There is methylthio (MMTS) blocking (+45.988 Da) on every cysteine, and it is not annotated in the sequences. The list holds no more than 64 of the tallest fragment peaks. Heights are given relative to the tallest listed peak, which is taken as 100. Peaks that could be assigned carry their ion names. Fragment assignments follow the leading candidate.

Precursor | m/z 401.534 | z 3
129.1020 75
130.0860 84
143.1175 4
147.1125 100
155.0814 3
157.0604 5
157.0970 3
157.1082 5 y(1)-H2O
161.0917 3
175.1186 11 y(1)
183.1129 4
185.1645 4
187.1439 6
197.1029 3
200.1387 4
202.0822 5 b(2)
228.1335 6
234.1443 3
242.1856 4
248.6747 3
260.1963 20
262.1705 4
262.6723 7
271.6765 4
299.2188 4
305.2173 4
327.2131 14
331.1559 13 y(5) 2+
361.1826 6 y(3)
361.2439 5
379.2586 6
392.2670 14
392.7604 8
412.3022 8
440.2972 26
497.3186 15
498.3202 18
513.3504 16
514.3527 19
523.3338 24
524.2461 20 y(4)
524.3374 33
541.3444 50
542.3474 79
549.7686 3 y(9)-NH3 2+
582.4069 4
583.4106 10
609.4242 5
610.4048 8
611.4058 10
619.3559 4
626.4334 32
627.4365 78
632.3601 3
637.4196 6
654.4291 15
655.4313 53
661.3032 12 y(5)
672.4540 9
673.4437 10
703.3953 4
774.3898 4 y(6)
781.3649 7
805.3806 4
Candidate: SNLNLHYADR
Match confidence: probable, 90%
Modified residues: none | Monoisotopic mass: 1201.5840 Da | Intensity explained: 8% | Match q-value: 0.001 | Observed mass: 1201.580 Da | Residues the ladder does not order: S1-N2, L3-N4, A8-D9
Further peaks fit a co-eluting peptide: RGILTLK [z=2] - 147.1125 [y(1)] | 260.1963 [y(2)] | 327.2131 [b(3)] | 361.2439 [y(3)] | 440.2972 [b(4)] | 541.3444 [b(5)] | 654.4291 [b(6)]

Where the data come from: The sample material stems from Marchantia polymorpha. Digestion of the proteins employed trypsin. MS/MS on Orbitrap Exploris 480, fragmentation by HCD.